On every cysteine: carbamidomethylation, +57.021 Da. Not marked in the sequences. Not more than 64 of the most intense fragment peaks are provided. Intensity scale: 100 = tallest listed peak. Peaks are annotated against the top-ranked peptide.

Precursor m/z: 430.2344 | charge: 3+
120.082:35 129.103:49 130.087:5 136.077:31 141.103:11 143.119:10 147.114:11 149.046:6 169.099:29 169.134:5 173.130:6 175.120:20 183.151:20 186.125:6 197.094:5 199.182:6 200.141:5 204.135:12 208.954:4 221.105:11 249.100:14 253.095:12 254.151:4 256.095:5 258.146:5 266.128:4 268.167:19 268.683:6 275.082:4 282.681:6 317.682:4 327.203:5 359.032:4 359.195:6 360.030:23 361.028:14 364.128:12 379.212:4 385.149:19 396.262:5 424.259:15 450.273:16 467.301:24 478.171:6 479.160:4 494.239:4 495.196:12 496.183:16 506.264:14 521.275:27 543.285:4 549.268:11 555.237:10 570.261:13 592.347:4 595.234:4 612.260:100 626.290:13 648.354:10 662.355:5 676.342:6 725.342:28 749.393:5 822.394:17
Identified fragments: 612.260 y5, 136.077 imm. Y, 725.342 y6, 467.301 b5, 175.120 y1, 268.167 internal-PAV, 822.394 y7, 450.273 b5-NH3, 555.237 y4, 282.681 b6^2, 396.262 internal-KPAV, 200.141 b2, 595.234 y5-NH3, 275.082 internal-GGC
Peptide call: AKPAVPIGGCYR, high, 99%
Precursor error: +4.3 ppm
Share of listed intensity explained: 35%
Backbone bonds with an ion: 6 of 11
Neutral mass: 1287.681 Da
Order not shown by the fragments: A1-K2, P3-V5, G9-Y11

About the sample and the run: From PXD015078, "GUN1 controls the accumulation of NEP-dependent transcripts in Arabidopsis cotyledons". Biological source: Arabidopsis thaliana. Recorded for this sample: strain: Col-0; genotype: wild type; material: seedlings (cotyledons); treatment: lincomycin; time: 6 days after sowing; extract: soluble protein fraction. Digestion protease: trypsin. Mass spectrometer used: Q Exactive.